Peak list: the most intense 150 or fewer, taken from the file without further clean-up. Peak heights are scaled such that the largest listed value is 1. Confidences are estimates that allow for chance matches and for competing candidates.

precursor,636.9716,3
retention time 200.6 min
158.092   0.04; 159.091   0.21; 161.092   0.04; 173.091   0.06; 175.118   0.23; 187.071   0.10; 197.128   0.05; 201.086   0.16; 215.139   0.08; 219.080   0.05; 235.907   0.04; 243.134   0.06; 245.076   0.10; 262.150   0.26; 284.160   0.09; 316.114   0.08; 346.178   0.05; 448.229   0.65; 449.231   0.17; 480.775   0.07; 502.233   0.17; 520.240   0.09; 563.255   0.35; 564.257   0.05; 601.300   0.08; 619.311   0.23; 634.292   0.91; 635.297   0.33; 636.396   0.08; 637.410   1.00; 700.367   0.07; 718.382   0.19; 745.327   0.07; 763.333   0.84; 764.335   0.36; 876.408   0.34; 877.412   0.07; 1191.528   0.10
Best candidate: TSLAM(ox)VVADELEADWSR (99%)
Monoisotopic mass: 1907.8935 Da; Mass error: -0.3 ppm; Share of listed intensity explained: 79%; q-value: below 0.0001; Protein's organism: Pseudomonas aeruginosa; Precursor neutral mass: 1907.893 Da; Residues the ladder does not order: T1-M5, A8-L11
Peak labels: 158.092: y1-17 | 159.091: imm(W) | 161.092: a2 | 173.091: internal-EA-28 | 175.118: y1 | 187.071: internal-AD | 201.086: internal-EA | 215.139: internal-EL-28 | 219.080: internal-AM(ox) | 243.134: internal-EL | 245.076: internal-DE | 262.150: y2 | 284.160: b3-18 | 316.114: internal-ADE | 346.178: internal-M(ox)VV | 448.229: y3 | 449.231: y3 isotope | 502.233: b5-18 | 520.240: b5 | 563.255: y4 | 564.257: y4 isotope | 601.300: b6-18 | 619.311: b6 | 634.292: y5 | 635.297: y5 isotope | 700.367: b7-18 | 718.382: b7 | 745.327: y6-18 | 763.333: y6 | 764.335: y6 isotope | 1191.528: y10

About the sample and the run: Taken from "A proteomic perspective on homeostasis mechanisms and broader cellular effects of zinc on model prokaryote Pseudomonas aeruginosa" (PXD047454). The sample was obtained from Pseudomonas aeruginosa PAO1. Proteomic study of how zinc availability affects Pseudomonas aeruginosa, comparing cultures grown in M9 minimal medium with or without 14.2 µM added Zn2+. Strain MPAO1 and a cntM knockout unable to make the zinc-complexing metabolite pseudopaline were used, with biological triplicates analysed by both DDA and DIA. Recorded for this sample: material: cells; medium: M9 minimal medium; time: 16 h (mid-log phase). The protease used was trypsin. The spectra were recorded on Q Exactive.